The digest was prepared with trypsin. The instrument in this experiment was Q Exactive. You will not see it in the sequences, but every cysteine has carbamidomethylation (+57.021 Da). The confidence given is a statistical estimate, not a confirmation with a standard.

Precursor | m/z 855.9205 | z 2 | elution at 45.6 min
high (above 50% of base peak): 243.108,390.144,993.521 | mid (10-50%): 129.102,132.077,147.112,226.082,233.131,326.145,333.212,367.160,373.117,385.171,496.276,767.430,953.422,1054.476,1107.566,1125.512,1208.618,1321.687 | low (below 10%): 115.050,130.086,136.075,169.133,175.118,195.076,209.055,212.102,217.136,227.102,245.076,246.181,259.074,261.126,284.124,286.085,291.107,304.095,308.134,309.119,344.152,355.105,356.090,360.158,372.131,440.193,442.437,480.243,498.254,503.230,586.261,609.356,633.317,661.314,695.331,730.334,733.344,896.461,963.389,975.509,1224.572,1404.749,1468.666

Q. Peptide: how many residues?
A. Peptide length = 15 residues.

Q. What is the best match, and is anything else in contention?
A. NQM(ox)ITNPEGTIYSVK
Posterior probability: 99%
Also possible: -

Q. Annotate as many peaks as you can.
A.
993.521,y9
243.108,b2
390.144,b3
496.276,y4
226.082,b2-17
326.145,b3-64
333.212,y3
767.430,y7
1107.566,y10
147.112,y1
1208.618,y11
233.131,internal-M(ox)I-28
373.117,b3-17
1321.687,y12
385.171,internal-PEGT
129.102,y1-18
284.124,internal-PEG
136.075,imm(Y)
246.181,y2
227.102,internal-PE
261.126,internal-M(ox)I
130.086,y1-17
498.254,internal-PEGTI
661.314,internal-PEGTIY
609.356,y5
503.230,b4
212.102,internal-NP
975.509,y9-18
586.261,b5-18
372.131,b3-18
Probably mixed in: LMDEVATGYTEEQAR/2 at m/z 856.89, with y1 175.118, b3 360.158, y6 733.344, y9 1054.476, y10 1125.512